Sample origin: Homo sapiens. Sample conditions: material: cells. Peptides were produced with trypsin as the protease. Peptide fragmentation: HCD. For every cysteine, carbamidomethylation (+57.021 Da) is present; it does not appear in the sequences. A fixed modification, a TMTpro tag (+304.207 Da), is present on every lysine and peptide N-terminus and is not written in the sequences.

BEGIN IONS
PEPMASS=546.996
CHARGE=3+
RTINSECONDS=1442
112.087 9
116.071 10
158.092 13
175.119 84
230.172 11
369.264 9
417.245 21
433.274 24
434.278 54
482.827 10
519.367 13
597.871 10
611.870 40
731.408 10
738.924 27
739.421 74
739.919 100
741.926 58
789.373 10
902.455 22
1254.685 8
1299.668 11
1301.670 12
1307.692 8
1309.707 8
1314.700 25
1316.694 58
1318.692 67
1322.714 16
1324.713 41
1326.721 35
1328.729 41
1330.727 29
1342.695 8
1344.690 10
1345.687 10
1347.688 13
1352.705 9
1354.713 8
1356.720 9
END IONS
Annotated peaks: y1+ +R 175.12, y3+ +IE 417.25, y6+ +NEE 789.37, y7+ +L 902.46, b1++ +K 369.26, b3++ +LN 482.83, b5++ +EE 611.87, y1-NH3+ 158.09, Imm-R-NH3 112.09
Hits:
1) KLNEEIER	99%
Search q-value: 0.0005
Protein: Serine/threonine-protein kinase MRCK beta (CDC42BPB, Q9Y5S2)
Protein positions: 489-496
Taxon: Homo sapiens
Observed mass: 1637.966 Da